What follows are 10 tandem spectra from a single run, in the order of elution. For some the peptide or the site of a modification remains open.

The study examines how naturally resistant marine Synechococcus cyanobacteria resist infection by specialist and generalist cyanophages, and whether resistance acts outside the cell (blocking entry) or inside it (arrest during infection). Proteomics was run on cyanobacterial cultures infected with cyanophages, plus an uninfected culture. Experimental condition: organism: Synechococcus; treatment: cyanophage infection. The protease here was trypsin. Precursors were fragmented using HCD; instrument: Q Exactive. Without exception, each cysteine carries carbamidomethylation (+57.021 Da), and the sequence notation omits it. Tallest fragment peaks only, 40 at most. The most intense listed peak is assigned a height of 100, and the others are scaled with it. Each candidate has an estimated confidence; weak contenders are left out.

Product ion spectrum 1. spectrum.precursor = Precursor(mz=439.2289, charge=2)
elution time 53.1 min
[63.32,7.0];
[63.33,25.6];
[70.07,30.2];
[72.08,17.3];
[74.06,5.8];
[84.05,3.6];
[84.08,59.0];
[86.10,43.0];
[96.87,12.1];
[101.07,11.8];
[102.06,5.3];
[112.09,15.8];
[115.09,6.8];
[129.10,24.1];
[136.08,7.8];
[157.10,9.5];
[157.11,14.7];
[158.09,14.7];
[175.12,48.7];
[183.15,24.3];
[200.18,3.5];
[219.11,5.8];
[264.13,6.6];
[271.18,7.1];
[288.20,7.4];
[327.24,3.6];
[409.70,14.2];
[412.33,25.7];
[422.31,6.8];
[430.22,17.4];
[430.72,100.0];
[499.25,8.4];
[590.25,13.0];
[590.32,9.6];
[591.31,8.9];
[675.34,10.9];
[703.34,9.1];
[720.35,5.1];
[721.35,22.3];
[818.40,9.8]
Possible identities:
  RMAACLR - near certain
Residues the ladder does not order: M2-A4
Identified fragments:
86.10,imm(L/I)
112.09,imm(R-NH3)
157.11,y1-H2O
158.09,y1-NH3
175.12,y1
271.18,y2-NH3
288.20,y2
430.22,b4
430.72,p-NH3^2
590.25,b5
675.34,a6
703.34,b6
721.35,y6

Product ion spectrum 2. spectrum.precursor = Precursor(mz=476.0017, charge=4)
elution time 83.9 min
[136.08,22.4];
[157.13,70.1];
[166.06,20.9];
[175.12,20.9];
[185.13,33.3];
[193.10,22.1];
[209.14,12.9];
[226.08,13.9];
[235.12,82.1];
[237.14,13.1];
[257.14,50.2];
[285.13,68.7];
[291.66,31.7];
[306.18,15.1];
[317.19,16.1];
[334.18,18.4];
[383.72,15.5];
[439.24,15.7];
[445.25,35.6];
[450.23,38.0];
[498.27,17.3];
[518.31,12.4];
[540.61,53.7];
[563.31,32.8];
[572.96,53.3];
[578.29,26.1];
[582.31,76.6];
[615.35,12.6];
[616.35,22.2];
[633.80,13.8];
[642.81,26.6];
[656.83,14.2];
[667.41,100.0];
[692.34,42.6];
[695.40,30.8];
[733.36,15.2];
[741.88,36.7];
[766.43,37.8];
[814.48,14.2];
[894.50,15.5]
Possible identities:
  LAPHVVECTQAIHQAAR - near certain
Residues the ladder does not order: L1-A2
Identified fragments:
157.13,a2
175.12,y1
185.13,b2
209.14,int(HV-CO)
235.12,int(PH)
237.14,int(HV)
291.66,y5^2
317.19,y3
334.18,int(PHV)
383.72,y7^2
439.24,y8-NH3^2
445.25,y4
498.27,y9^2
518.31,b5
540.61,y14^3
572.96,y15^3
578.29,y10^2
582.31,y5
633.80,y11-H2O^2
642.81,y11^2
692.34,y12^2
695.40,y6
741.88,y13^2
766.43,y7
894.50,y8

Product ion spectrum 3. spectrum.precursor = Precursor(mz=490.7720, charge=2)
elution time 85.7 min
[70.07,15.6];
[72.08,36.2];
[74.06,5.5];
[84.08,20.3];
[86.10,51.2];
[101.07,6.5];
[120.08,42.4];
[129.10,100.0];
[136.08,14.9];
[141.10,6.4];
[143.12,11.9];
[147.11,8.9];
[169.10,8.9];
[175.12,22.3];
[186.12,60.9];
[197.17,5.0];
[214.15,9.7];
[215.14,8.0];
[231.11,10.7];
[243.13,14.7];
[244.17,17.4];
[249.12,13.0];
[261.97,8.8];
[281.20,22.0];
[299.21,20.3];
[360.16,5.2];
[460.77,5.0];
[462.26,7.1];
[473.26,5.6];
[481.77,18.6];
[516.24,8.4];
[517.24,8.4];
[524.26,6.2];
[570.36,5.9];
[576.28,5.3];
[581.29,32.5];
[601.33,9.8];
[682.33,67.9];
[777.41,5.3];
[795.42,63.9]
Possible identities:
  GKLTGFAMR - near certain
Residues the ladder does not order: F6-M8
Identified fragments:
74.06,imm(T)
84.08,imm(K-NH3)
86.10,imm(L/I)
120.08,imm(F)
169.10,b2-NH3
175.12,y1
186.12,b2
215.14,int(LT)
281.20,b3-H2O
299.21,b3
462.26,y8^2
481.77,p-H2O^2
524.26,y4
581.29,y5
682.33,y6
777.41,y7-H2O
795.42,y7

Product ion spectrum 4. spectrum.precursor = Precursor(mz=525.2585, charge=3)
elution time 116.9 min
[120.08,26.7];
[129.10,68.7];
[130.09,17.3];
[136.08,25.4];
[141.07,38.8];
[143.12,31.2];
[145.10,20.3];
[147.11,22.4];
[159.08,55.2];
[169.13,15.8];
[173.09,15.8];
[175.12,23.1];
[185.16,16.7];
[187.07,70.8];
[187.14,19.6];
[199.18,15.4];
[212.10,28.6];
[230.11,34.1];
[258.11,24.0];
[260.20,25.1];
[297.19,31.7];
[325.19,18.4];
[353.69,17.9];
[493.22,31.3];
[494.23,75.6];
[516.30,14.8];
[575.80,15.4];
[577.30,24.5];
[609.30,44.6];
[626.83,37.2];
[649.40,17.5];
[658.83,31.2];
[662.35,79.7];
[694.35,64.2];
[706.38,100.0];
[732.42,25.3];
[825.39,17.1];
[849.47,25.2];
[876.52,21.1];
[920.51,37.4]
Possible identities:
  GEAVERPPVWM(+15.99)MR - likely
  GEAVERPPVWMM(+15.99)R - long shot
The doubt is over which residue is modified.
Identified fragments (top candidate):
159.08,a2
175.12,y1
187.07,b2
230.11,a3
258.11,b3
577.30,y9-CH4SO^2
609.30,y9^2
626.83,y10-CH4SO^2
658.83,y10^2
662.35,y11-CH4SO^2
694.35,y11^2

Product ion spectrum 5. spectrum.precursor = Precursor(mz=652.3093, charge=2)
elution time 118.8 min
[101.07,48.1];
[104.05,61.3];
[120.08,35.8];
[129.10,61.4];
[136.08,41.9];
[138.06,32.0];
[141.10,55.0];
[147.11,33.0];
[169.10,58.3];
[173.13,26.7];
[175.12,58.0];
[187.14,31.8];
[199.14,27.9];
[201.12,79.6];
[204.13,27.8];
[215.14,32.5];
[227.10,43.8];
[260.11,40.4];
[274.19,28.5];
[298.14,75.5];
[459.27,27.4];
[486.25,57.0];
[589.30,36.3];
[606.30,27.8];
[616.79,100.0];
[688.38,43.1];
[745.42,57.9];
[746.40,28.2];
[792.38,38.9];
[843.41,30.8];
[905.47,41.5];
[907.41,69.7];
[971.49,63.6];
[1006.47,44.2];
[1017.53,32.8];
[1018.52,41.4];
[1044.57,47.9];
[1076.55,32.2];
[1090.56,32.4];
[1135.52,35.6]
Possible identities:
  APEVDWM(+15.99)GVQR - near certain
Residues the ladder does not order: G8-Q10
Identified fragments:
101.07,imm(Q)
104.05,imm(M)
141.10,a2
169.10,b2
175.12,y1
298.14,b3
459.27,y4
606.30,y5
616.79,y10^2
792.38,y6
843.41,y7-CH4SO
907.41,y7
1006.47,y8
1135.52,y9

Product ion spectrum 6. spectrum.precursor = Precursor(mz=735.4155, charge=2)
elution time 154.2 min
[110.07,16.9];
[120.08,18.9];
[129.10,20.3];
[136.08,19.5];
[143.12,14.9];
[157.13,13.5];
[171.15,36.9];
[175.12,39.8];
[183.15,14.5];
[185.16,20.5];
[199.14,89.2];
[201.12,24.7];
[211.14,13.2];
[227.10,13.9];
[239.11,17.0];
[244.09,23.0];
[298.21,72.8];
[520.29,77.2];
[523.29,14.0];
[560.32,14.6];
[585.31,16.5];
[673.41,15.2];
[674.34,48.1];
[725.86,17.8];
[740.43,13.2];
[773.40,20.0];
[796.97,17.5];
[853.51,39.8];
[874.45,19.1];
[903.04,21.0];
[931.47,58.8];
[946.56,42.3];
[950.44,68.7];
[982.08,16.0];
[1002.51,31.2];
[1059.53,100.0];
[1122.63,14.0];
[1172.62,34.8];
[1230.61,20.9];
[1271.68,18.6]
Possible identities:
  VVVLGAGTVGWNAAR - near certain
Residues the ladder does not order: W11-A14
Identified fragments:
171.15,a2
175.12,y1
199.14,b2
201.12,int(TV)
298.21,b3
674.34,y6
773.40,y7
853.51,b10
874.45,y8
931.47,y9
1002.51,y10
1059.53,y11
1172.62,y12
1271.68,y13

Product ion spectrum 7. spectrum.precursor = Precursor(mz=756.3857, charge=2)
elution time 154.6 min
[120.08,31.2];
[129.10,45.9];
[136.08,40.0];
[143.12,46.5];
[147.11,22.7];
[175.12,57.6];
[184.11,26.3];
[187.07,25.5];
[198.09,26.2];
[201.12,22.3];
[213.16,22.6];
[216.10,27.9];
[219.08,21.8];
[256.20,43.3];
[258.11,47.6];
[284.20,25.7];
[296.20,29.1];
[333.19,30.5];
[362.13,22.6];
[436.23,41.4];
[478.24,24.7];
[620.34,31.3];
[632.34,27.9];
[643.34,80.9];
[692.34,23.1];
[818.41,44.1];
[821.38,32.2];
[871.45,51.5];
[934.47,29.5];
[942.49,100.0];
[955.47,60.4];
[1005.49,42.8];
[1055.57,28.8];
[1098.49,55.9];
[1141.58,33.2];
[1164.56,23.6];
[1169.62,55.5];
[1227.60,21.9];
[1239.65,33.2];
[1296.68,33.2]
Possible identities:
  DAALSVHWLADSAR - near certain
Residues the ladder does not order: D1-A2, S5-V6, L9-D11, S12-A13
Identified fragments:
175.12,y1
187.07,b2
258.11,b3
333.19,y3
478.24,y8^2
632.34,y6
818.41,y7
955.47,y8
1141.58,y10

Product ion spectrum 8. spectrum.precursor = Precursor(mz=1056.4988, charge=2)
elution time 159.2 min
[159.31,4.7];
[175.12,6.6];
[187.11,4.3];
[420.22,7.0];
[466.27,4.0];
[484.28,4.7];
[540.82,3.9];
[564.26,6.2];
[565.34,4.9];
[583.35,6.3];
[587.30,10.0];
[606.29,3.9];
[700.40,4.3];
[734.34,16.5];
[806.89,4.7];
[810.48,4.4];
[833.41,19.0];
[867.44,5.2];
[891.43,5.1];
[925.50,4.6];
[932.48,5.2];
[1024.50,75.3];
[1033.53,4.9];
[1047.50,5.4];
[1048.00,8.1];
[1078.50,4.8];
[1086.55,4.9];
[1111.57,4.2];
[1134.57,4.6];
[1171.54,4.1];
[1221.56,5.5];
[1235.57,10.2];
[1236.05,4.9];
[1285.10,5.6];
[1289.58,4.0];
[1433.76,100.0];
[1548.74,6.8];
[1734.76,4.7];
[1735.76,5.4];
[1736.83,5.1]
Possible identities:
  YRDMLVEAGADVLDNQM(+15.99)R - toss-up
Identified fragments:
175.12,y1
564.26,y4
891.43,y7
1024.50,p-CH4SO^2
1047.50,p-H2O^2
1048.00,p-H2O^2 isotope
1221.56,b11
1548.74,b14

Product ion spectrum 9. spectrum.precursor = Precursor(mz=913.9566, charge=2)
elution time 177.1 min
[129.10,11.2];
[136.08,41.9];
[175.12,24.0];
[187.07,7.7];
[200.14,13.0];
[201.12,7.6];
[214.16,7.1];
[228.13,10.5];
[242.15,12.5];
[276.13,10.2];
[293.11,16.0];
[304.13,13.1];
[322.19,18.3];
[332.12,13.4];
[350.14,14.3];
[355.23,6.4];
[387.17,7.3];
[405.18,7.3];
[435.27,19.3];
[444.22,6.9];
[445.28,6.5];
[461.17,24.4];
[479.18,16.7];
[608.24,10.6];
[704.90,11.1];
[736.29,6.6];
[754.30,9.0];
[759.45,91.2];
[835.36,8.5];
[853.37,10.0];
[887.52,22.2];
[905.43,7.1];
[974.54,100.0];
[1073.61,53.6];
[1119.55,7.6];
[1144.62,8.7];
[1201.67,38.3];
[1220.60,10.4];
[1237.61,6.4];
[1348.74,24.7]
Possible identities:
  EGYEFQVSQPQVIFR - near certain
Residues the ladder does not order: E1-G2, P10-V12
Identified fragments:
136.08,imm(Y)
175.12,y1
187.07,b2
200.14,int(QV-CO)
228.13,int(QV)
276.13,int(FQ)
293.11,int(YE)
322.19,y2
332.12,b3-H2O
350.14,b3
387.17,int(EFQ-H2O)
405.18,int(EFQ)
435.27,y3
461.17,b4-H2O
479.18,b4
608.24,b5-H2O
736.29,b6-H2O
759.45,y6
835.36,b7-H2O
853.37,b7
887.52,y7
974.54,y8
1073.61,y9
1201.67,y10
1348.74,y11

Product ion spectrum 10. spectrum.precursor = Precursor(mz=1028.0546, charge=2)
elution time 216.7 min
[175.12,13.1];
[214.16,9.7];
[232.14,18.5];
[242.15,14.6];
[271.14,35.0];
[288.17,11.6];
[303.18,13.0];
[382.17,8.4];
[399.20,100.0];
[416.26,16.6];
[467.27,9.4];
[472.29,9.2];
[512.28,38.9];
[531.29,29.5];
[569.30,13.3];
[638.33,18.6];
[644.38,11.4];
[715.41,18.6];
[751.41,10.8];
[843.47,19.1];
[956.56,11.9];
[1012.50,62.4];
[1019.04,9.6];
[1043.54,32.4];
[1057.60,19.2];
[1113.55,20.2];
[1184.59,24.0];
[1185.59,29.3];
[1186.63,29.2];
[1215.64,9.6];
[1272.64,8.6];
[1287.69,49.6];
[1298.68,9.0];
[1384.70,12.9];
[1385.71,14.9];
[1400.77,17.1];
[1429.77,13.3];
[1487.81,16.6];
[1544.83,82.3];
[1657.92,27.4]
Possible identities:
  GLDQLVTLESEQIAVVGAGR - very likely
Residues the ladder does not order: G1-V6, T7-L8, E9-E11, Q12-G17
Identified fragments:
175.12,y1
232.14,y2
303.18,y3
1185.59,b11
1215.64,y12
1429.77,y14